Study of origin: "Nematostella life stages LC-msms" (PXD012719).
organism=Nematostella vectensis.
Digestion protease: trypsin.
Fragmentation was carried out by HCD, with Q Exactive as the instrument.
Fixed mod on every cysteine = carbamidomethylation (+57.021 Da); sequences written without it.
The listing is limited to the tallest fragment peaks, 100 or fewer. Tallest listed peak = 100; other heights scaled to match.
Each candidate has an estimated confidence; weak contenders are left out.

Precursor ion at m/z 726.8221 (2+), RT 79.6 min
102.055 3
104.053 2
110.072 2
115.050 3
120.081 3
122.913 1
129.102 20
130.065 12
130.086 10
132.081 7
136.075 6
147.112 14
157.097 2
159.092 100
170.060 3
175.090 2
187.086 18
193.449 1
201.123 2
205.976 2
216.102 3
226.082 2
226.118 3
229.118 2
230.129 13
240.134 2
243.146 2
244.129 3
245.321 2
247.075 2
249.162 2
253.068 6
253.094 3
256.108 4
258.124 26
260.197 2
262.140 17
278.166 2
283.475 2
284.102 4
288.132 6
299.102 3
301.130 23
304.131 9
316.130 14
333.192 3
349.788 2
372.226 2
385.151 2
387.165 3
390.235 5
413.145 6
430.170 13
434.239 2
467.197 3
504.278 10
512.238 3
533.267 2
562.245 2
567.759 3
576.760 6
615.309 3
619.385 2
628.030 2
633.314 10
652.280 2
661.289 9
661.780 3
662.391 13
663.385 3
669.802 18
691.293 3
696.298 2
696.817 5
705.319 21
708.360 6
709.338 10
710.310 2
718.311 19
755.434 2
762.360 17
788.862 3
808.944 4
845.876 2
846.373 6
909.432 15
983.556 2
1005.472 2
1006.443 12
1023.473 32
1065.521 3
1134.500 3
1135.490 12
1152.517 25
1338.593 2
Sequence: [Carbamyl]-AWENFEENKDK - 80%
Neutral mass: 1451.630 Da
Assignments: 102.06 -> imm(E), 115.05 -> b1, 120.08 -> imm(F), 129.10 -> y1-H2O, 130.09 -> y1-NH3, 147.11 -> y1, 159.09 -> imm(W), 243.15 -> int(NK), 244.13 -> y2-H2O, 262.14 -> y2, 288.13 -> int(WE-CO), 301.13 -> b2, 316.13 -> int(WE), 372.23 -> y3-H2O, 390.24 -> y3, 430.17 -> b3, 504.28 -> y4, 512.24 -> y8++, 567.76 -> y9-H2O++, 576.76 -> y9++, 615.31 -> y5-H2O, 633.31 -> y5, 661.29 -> y10-NH3++, 669.80 -> y10++, 718.31 -> parent-NH3++, 762.36 -> y6, 909.43 -> y7, 1005.47 -> y8-H2O, 1006.44 -> y8-NH3, 1023.47 -> y8, 1134.50 -> y9-H2O, 1135.49 -> y9-NH3, 1152.52 -> y9, 1338.59 -> y10